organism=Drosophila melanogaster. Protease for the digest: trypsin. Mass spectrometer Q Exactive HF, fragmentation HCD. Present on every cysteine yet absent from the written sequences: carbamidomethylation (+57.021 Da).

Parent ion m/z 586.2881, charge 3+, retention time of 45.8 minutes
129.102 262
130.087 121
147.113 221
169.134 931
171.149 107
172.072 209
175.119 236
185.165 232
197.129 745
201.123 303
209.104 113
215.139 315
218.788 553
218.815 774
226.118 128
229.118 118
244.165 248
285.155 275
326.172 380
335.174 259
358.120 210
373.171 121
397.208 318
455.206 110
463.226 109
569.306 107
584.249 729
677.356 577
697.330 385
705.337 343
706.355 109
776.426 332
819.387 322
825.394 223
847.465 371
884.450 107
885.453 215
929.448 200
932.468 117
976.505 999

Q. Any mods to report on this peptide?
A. Yes, the peptide bears oxidation on M4.

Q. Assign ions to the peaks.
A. 147.113 [y1] | 705.337 [y7] | 819.387 [y8] | 932.468 [y9] | 209.104 [b2] | 455.206 [b4] | 584.249 [b5] | 697.330 [b6] | 825.394 [b7] | 129.102 [y1-H2O] | 130.087 [y1-NH3] | 373.171 [y3-H2O] | 285.155 [internal LNG]

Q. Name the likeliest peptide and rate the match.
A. AHVM(+15.99)EIQLNGGSIEDK
Chance of being right: 0.99

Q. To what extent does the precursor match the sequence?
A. The calculated value is m/z 586.2893, and the resulting error is -2.1 ppm.

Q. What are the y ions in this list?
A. y1, y7, y8 and y9.

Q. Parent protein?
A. Large ribosomal subunit protein uL3 (RpL3, O16797), residues 178 to 193; number of other genes with the same peptide: 2.

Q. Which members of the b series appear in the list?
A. b2, b4, b5, b6 and b7.